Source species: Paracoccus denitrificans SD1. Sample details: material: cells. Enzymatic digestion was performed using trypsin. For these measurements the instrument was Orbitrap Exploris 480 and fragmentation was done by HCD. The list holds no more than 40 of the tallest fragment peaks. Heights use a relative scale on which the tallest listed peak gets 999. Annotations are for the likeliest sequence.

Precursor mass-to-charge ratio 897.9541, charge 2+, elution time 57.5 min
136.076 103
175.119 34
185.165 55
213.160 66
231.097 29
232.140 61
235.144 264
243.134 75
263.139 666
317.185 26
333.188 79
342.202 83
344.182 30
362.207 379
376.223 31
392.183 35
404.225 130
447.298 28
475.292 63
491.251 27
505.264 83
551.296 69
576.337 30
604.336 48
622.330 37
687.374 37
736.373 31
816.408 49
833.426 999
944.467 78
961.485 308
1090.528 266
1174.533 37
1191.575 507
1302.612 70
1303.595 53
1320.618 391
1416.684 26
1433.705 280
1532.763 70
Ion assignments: 136.076 (imm Y), 175.119 (y1), 185.165 (int(VL-CO)), 213.160 (int(VL)), 231.097 (int(ET)), 232.140 (y2), 235.144 (a2), 243.134 (int(LE)), 263.139 (b2), 333.188 (y3), 342.202 (int(VLE)), 344.182 (int(LET)), 362.207 (b3), 376.223 (int(YVL)), 404.225 (y4), 447.298 (a4), 475.292 (b4), 505.264 (int(YVLE)), 551.296 (y5), 576.337 (a5), 604.336 (b5), 622.330 (y6), 687.374 (b6-H2O), 736.373 (y7), 816.408 (b7-H2O), 833.426 (y8), 944.467 (b8-H2O), 961.485 (y9), 1090.528 (y10), 1191.575 (y11), 1302.612 (y12-H2O), 1303.595 (y12-NH3), 1320.618 (y12), 1416.684 (y13-NH3), 1433.705 (y13), 1532.763 (y14)
Putative IDs:
- VYVLETEQPNAFATGR | 0.99
PTMs: none; Chemical formula: C80H123N21O26; From protein: Protease HtpX homolog (htpX, A1AZW2); Protein positions: 88-103; Precursor neutral mass: 1793.894 Da; Order not fixed by the main ion series: V1-Y2